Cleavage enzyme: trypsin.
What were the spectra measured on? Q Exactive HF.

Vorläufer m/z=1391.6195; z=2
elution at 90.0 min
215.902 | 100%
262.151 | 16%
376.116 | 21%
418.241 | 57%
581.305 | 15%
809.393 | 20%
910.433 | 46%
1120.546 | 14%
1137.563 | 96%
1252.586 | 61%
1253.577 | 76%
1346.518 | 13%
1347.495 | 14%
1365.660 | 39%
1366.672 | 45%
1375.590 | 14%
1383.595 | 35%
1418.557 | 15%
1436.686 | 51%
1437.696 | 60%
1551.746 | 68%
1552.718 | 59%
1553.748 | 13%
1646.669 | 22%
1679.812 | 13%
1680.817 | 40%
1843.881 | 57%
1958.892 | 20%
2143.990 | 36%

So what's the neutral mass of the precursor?
Using (m/z − 1.00728) × 2, the mass is 2781.224 Da.

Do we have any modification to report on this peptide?
Negative.

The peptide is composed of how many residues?
Residue count: 24.

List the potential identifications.
MEDYTGQDYKDAIDNLTNNYGVSR (0.99)

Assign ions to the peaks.
  1137.563 y10
  1551.746 y14
  1252.586 y11
  1437.696 y13 isotope
  418.241 y4
  1436.686 y13
  910.433 y8
  1366.672 y12 isotope
  1365.660 y12
  376.116 b3
  809.393 y7
  262.151 y2
  581.305 y5
  1120.546 y10-NH3
  1679.812 y15
  1346.518 b11